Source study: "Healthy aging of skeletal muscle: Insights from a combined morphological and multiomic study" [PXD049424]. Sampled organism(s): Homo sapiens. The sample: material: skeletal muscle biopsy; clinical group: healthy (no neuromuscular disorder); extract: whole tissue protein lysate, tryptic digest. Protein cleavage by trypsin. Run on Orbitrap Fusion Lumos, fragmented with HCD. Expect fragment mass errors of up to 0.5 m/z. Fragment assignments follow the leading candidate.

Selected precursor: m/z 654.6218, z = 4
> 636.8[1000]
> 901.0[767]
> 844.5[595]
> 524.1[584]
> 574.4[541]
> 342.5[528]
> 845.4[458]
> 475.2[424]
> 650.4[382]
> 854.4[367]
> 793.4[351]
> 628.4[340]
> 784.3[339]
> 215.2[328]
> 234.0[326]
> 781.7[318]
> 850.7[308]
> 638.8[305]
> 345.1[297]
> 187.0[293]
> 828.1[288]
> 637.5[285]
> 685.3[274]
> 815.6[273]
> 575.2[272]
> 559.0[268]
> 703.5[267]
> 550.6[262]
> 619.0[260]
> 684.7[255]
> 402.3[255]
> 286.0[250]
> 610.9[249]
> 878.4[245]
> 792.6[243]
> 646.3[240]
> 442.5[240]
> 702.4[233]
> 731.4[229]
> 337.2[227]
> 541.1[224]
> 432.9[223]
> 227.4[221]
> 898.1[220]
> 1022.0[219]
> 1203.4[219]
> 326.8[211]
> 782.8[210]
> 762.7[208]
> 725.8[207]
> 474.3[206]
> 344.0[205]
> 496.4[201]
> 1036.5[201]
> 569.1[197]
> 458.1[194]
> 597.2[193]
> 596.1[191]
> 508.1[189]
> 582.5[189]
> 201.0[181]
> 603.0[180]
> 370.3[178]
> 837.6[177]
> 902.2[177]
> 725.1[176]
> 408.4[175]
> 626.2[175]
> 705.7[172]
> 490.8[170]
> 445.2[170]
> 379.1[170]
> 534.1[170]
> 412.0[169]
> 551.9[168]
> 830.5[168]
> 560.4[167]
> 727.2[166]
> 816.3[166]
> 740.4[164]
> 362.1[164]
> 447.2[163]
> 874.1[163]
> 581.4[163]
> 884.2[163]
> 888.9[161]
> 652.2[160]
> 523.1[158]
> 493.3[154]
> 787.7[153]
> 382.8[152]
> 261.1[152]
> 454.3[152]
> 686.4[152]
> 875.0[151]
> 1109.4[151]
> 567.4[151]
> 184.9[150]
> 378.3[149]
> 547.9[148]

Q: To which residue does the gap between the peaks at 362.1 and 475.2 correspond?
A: Peak-to-peak difference 113.1; matches leucine or isoleucine (L/I), residue mass 113.1.

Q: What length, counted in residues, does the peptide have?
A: 22 residues long.

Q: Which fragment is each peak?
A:
234.0,y2+
362.1,y3+
475.2,y4+
574.4,y5+
702.4,y6+
379.1,b3+
628.4,b10++
793.4,b13++
844.5,b14++
901.0,b15++
638.8,b16+++
345.1,y3-NH3+
650.4,prec-H2O++++

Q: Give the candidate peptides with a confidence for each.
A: HKIPVKYLEFISECIIQVLQSK [confident, 99%]

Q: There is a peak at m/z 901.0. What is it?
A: For m/z 901.0, the assignment is b15++: the first 15 residues (HKIPVKYLEFISECI), charge 2+.

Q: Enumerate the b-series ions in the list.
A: b3, b10, b13, b14, b15 and b16.